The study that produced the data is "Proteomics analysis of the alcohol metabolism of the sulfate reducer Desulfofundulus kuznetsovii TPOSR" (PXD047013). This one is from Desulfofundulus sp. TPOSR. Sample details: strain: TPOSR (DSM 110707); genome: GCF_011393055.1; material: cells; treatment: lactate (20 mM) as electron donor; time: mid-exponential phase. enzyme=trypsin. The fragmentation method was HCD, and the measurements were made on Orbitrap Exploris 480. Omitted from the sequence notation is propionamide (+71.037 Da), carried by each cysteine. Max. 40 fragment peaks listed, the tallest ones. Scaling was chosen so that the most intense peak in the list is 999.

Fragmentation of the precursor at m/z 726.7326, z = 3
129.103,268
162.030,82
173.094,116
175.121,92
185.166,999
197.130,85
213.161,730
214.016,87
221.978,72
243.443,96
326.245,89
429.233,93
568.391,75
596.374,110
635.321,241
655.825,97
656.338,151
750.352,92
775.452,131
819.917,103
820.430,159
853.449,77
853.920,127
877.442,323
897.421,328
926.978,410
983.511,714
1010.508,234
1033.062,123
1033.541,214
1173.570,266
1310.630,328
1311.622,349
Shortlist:
1. IVLVDTVKHYLFDEMLSR, probability 0.99
Elemental formula: C100H160N24O28S
Precursor error: +9.4 ppm
Share of listed intensity explained: 74%
Bond coverage: 12 of 17
From protein: Flavorubredoxin (SAMN02745219_01640, A0A1M6G5M6)
Location: 44-61
Measured neutral mass: 2177.176 Da
Order taken from the database: T6-K8, E14-S17
Peak assignments:
129.103,268 none
162.030,82 none
173.094,116 none
175.121,92 y1
185.166,999 a2
197.130,85 none
213.161,730 b2
214.016,87 none
221.978,72 none
243.443,96 none
326.245,89 b3
429.233,93 none
568.391,75 none
596.374,110 none
635.321,241 y5
655.825,97 y10 2+
656.338,151 none
750.352,92 y6
775.452,131 none
819.917,103 y13 2+
820.430,159 none
853.449,77 none
853.920,127 none
877.442,323 y14 2+
897.421,328 y7
926.978,410 y15 2+
983.511,714 y16 2+
1010.508,234 y8
1033.062,123 y17 2+
1033.541,214 none
1173.570,266 y9
1310.630,328 y10
1311.622,349 y10 iso1